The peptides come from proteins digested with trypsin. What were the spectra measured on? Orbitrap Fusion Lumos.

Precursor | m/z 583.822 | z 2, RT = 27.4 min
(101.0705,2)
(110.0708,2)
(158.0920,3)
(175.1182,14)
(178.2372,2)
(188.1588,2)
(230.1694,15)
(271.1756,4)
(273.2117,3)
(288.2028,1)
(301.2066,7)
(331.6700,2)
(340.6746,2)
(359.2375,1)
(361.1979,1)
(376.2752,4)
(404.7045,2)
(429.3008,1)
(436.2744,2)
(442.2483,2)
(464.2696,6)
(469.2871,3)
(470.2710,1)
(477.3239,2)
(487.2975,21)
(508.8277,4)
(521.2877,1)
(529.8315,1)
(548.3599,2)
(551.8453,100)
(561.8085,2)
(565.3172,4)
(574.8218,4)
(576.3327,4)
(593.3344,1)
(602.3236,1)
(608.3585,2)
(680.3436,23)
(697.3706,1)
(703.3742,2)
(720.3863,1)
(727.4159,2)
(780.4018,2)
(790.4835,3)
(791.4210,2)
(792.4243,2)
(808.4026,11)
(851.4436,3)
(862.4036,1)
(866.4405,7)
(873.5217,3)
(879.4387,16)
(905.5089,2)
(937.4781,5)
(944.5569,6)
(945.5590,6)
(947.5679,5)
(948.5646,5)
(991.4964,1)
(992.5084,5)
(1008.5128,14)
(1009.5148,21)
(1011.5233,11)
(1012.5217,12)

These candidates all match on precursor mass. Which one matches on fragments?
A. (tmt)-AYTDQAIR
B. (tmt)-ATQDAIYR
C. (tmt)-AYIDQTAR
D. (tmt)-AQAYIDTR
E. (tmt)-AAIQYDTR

Choose A, (tmt)-AYTDQAIR.

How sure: 0.99
Peaks accounted for:
m/z 175.12: y1
m/z 288.20: y2
m/z 359.24: y3
m/z 487.30: y4
m/z 602.32: y5
m/z 703.37: y6
m/z 866.44: y7
m/z 301.21: b1
m/z 464.27: b2
m/z 565.32: b3
m/z 680.34: b4
m/z 808.40: b5
m/z 879.44: b6
m/z 158.09: y1-17
m/z 271.18: y2-17
m/z 469.29: y4-18
m/z 470.27: y4-17
m/z 273.21: a1
m/z 436.27: a2
m/z 780.40: a5
m/z 851.44: a6
m/z 101.07: Q immonium
m/z 230.17: cleaved tag